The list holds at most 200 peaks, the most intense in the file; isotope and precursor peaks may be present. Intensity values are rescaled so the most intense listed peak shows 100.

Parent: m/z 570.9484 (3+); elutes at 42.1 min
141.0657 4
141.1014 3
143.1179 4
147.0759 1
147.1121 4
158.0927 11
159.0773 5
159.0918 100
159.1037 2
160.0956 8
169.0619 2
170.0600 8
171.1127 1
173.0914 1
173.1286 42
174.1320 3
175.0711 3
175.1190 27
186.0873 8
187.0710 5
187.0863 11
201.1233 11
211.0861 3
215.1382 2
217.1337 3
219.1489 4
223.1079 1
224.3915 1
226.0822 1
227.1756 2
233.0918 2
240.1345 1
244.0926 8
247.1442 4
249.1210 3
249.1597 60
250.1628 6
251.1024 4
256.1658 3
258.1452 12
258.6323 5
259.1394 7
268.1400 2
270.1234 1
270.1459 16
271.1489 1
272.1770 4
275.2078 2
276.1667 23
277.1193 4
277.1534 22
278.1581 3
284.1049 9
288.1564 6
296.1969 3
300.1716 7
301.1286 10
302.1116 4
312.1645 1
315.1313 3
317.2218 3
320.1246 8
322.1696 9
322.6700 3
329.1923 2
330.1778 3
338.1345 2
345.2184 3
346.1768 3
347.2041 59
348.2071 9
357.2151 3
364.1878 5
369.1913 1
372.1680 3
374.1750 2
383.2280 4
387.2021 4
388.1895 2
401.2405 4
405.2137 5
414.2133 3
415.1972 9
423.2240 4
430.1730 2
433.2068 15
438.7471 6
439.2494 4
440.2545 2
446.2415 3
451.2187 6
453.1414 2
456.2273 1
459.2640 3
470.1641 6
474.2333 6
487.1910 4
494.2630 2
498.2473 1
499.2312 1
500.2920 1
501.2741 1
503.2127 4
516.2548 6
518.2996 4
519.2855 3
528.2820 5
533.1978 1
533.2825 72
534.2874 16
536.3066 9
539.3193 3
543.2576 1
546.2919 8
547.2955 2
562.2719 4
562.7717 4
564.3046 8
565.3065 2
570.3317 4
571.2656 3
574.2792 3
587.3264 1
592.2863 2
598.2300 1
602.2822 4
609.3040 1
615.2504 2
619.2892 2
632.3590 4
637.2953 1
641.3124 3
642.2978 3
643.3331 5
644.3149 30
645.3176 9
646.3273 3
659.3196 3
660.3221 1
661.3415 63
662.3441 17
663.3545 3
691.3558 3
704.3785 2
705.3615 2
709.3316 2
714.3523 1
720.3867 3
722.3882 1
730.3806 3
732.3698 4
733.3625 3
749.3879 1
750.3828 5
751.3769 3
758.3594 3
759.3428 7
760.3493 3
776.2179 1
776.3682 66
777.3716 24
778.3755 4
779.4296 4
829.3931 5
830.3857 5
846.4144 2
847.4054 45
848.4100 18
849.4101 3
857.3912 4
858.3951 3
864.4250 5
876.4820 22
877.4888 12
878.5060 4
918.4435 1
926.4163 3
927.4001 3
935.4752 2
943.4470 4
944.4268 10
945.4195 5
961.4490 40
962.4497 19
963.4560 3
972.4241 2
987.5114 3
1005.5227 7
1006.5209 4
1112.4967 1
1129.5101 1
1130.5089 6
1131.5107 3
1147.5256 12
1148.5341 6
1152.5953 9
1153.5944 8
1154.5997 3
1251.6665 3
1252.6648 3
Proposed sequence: LYSSLWNADQWATR - secure
Modified residues: none | Molecular formula: C78H111N21O23 | Calculated mass: 1709.8162 Da | Error: +4.2 ppm | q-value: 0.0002
Peak assignments:
* 159.0918 = Imm-W
* 533.2825 = y4
* 776.3682 = y6
* 661.3415 = y5
* 249.1597 = a2
* 347.2041 = y3
* 847.4054 = y7
* 173.1286 = int SL-CO
* 961.4490 = y8
* 644.3149 = y5-NH3
* 175.1190 = y1
* 777.3716 = y6 13C
* 276.1667 = y2
* 277.1534 = b2
* 962.4497 = y8 13C
* 848.4100 = y7 13C
* 662.3441 = y5 13C
* 534.2874 = y4 13C
* 270.1459 = int SSL-H2O
* 433.2068 = b4-H2O
* 1147.5256 = y9
* 201.1233 = int SL
* 158.0927 = y1-NH3
* 944.4268 = y8-NH3
* 301.1286 = int WN
* 348.2071 = y3 13C
* 536.3066 = a5
* 645.3176 = y5-NH3 13C
* 415.1972 = y7-H2O++
* 322.1696 = y5-H2O++
* 186.0873 = int NA
* 160.0956 = Imm-W 13C
* 546.2919 = b5-H2O
* 244.0926 = int DQ
* 320.1246 = int YSS-H2O
* 564.3046 = b5
* 300.1716 = int LW
* 759.3428 = y6-NH3
* 250.1628 = a2 13C
* 451.2187 = b4
* 1148.5341 = y9 13C
* 288.1564 = int SSL
* 516.2548 = y4-NH3
* 1130.5089 = y9-NH3
* 474.2333 = int SSLW
* 750.3828 = b6
* 643.3331 = y5-H2O
* 830.3857 = y7-NH3
* 864.4250 = b7
* 187.0710 = int AD
* 258.6323 = y4-NH3++
* 829.3931 = y7-H2O
* 159.0773 = int AD-CO
* 364.1878 = b3
* 251.1024 = int YS
* 272.1770 = int LW-CO
* 487.1910 = int WNAD
* 943.4470 = y8-H2O
* 778.3755 = y6 13C2
* 732.3698 = b6-H2O
* 423.2240 = a4
* 387.2021 = int SLW
* 346.1768 = b3-H2O
* 330.1778 = y3-NH3
* 322.6700 = y5-H2O++ 13C
* 1131.5107 = y9-NH3 13C
* 758.3594 = y6-H2O
* 963.4560 = y8 13C2
* 372.1680 = int WNA
* 414.2133 = int LWN
* 175.0711 = int SS
* 849.4101 = y7 13C2
* 174.1320 = int SL-CO 13C
* 760.3493 = y6-NH3 13C
* 315.1313 = int ADQ
* 278.1581 = b2 13C
* 338.1345 = int YSS
* 565.3065 = b5 13C
* 846.4144 = b7-H2O
* 547.2955 = b5-H2O 13C
* 709.3316 = y12-NH3++
* 329.1923 = y3-H2O
* 430.1730 = int DQW
* 233.0918 = int YS-H2O
* 223.1079 = int YS-CO
* 173.0914 = int AT
* 271.1489 = int SSL-H2O 13C
* 1129.5101 = y9-H2O
* 722.3882 = a6
* 918.4435 = b8-NH3
* 147.0759 = int SS-CO
* 369.1913 = int SLW-H2O

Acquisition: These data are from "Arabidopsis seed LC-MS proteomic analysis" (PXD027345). This sample is of Arabidopsis thaliana origin. The study follows total protein levels in Arabidopsis seeds at five physiological stages of germination: dry seed and 6, 26, 48 and 72 hours after imbibition, each in three biological replicates. The proteome was compared with total and polysome-associated mRNA from the same extracts to test whether changes in polysome association precede changes in protein abundance. Experimental condition: strain: Columbia-0; material: germinating seeds; genotype: wild type; extract: total protein, chloroform/methanol precipitation, tryptic digest. The proteins underwent trypsin digestion. Fragment spectra were generated by HCD and measured on Q Exactive HF.